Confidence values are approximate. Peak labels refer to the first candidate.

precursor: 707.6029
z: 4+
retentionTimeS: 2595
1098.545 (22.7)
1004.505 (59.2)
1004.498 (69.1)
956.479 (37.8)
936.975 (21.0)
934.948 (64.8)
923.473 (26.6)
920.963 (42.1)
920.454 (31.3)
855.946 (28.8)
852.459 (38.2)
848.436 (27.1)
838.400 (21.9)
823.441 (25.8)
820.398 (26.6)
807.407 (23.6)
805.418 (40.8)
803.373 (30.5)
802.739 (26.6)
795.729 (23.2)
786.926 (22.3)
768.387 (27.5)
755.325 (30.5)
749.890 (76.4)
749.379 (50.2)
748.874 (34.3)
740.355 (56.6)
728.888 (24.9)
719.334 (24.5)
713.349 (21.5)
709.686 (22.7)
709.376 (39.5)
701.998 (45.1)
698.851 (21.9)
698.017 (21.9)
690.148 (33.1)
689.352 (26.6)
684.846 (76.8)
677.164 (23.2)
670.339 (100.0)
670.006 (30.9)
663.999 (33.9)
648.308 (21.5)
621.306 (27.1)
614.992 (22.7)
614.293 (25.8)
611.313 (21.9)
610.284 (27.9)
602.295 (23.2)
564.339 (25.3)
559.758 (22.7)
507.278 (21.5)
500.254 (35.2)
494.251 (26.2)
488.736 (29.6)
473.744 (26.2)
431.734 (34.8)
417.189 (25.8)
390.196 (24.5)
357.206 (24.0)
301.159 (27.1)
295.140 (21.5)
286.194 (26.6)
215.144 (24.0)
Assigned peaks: 611.313: y10++, 684.846: y11++ +F, 748.874: y12++ +Q, 805.418: y13++ +I, 855.946: y14++ +T, 920.454: y15++ +E, 1004.505: y17++ +PA, 670.006: y17+++, 1098.545: y19++ +ST, 390.196: b3 +EIF, 719.334: b6 +QNS, 488.736: y8-NH3++, 740.355: y12-NH3++, 500.254: b4-H2O, 614.293: b5-H2O, 749.379: y12++ 13C, 920.963: y15++ 13C
Best hit: EIFQNSTPAETIQFVEDAFKDNKR - good, 90%
Mods: none
Chemical formula: C125H191N33O42
Calculated monoisotopic mass: 2826.3824 Da
Precursor mass error: +0.0 ppm
Bond coverage: 10 of 23
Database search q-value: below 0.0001

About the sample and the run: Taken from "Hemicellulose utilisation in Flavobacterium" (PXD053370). Source species: Flavobacterium sp. F52. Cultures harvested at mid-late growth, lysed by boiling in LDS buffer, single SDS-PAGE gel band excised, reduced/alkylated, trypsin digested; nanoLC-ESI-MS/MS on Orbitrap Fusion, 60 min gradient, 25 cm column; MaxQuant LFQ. Sample details: strain: DSM2064 (UW101); material: whole cells; medium: minimal A medium with xyloglucan. Digestion protease: trypsin. The experiment used Orbitrap Fusion as its mass spectrometer.